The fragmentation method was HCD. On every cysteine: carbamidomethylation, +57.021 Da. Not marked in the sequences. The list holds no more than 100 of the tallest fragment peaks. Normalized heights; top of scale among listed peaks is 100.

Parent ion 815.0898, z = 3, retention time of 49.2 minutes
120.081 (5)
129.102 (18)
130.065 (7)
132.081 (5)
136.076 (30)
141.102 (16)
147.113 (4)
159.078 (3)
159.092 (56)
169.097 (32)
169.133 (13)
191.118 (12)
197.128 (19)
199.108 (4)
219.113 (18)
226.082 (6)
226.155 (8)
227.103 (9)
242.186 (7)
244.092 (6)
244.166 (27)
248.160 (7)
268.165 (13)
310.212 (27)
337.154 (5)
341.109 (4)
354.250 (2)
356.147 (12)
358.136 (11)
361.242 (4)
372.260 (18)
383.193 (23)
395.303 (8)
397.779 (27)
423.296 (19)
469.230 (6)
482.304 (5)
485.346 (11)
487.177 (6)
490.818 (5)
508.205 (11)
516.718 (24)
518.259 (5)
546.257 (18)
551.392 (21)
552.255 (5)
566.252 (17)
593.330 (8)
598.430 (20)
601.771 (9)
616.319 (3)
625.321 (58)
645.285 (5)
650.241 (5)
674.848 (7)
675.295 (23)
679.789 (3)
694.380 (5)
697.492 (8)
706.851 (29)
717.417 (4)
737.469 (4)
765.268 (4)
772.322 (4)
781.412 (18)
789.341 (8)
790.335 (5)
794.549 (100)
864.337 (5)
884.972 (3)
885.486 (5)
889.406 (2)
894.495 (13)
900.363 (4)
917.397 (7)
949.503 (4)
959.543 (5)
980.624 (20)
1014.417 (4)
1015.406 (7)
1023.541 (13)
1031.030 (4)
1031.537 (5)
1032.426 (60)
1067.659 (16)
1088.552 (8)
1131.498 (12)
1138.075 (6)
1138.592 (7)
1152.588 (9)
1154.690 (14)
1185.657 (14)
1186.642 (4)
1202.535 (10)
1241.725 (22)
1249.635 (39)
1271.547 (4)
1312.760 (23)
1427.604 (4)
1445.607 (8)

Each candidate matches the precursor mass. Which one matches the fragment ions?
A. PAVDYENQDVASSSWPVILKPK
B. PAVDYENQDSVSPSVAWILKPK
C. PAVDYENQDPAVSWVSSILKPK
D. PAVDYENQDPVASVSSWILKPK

PAVDYENQDVASSSWPVILKPK, listed as A. Matched b and y ions by option: 29 for A, 18 for B, 18 for C and 18 for D.

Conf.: 99%
Assigned peaks: 147.11 is y1; 244.17 is y2; 372.26 is y3; 485.35 is y4; 598.43 is y5; 697.49 is y6; 794.55 is y7; 397.78 is y7^2; 980.62 is y8; 490.82 is y8^2; 1067.66 is y9; 1154.69 is y10; 1241.73 is y11; 1312.76 is y12; 884.97 is y16^2; 949.50 is y17^2; 1031.03 is y18^2; 1088.55 is y19^2; 1138.08 is y20^2; 169.10 is b2; 268.17 is b3; 383.19 is b4; 546.26 is b5; 675.30 is b6; 789.34 is b7; 917.40 is b8; 1032.43 is b9; 1131.50 is b10; 1202.54 is b11; 129.10 is y1-H2O; 226.16 is y2-H2O; 354.25 is y3-H2O; 482.30 is y8-NH3^2; 772.32 is b7-NH3; 900.36 is b8-NH3; 1014.42 is b9-H2O; 1015.41 is b9-NH3; 1271.55 is b12-H2O; 1445.61 is b14-H2O; 141.10 is a2; 518.26 is a5; 889.41 is a8; 169.13 is int. PV-CO; 197.13 is int. PV; 226.08 is int. EN-H2O; 242.19 is int. LK; 244.09 is int. EN; 310.21 is int. PVI; 358.14 is int. NQD; 423.30 is int. PVIL; 487.18 is int. ENQD; 551.39 is int. PVILK; 136.08 is imm(Y); 159.09 is imm(W); 1031.54 is y18^2 M+1